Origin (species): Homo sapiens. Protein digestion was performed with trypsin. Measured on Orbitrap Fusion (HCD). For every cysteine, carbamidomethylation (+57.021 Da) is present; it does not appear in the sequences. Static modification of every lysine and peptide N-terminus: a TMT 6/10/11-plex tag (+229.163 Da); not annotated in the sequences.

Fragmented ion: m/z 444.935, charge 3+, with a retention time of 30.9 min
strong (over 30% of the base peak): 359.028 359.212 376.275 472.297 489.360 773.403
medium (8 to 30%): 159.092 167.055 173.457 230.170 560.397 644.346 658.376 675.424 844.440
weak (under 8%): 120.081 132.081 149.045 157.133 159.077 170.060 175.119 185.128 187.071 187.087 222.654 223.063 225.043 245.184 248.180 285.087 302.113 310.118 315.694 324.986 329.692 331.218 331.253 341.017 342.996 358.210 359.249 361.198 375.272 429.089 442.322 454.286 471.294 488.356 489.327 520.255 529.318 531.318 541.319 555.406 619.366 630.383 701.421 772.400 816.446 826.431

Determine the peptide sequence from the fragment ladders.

Since the precursor at m/z 444.935 has charge 3+, its neutral mass is 1331.783 Da.

Stepping through the y ions from the C-terminus, beginning from water plus a proton (19.018):
y1 376.275: +357.257 = K(+229.16)
y2 489.360: +113.085 = L/I
y3 560.397: +71.037 = A
y4 675.424: +115.027 = D
Whole peptide (MH+) minus the last y ion: 657.37 = a gap (residues unknown)

b ladder (N-terminus first), start = proton (1.007):
b1 359.212: +358.205 = E with the terminal +229.16
b2 472.297: +113.085 = L/I
b3 658.376: +186.079 = W
b4 773.403: +115.027 = D
b5 844.440: +71.037 = A
Subtracting water and the last b ion from MH+: 470.34 = a gap consistent with K(+229.16) + L/I

The peptide that matches is EIWDALK, with a calculated mass of 1331.785 Da. The masses do not tell L from I, so that choice is not read from the ladders.

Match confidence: secure, 99%
Fragment matches: 376.275 [y1+]; 773.403 [b4+]; 489.360 [y2+]; 472.297 [b2+]; 359.212 [b1+]; 159.092 [imm(W)]; 560.397 [y3+]; 844.440 [b5+]; 230.170 [tag ion]; 675.424 [y4+]; 658.376 [b3+]; 157.133 [internal AL-CO]; 331.218 [a1+]; 159.077 [internal DA-CO]; 630.383 [a3+]; 816.446 [a5+]; 245.184 [y2++]; 302.113 [internal WD]; 187.071 [internal DA]; 826.431 [b5-H2O+]; 359.249 [y1-NH3+]; 454.286 [b2-H2O+]; 185.128 [internal AL]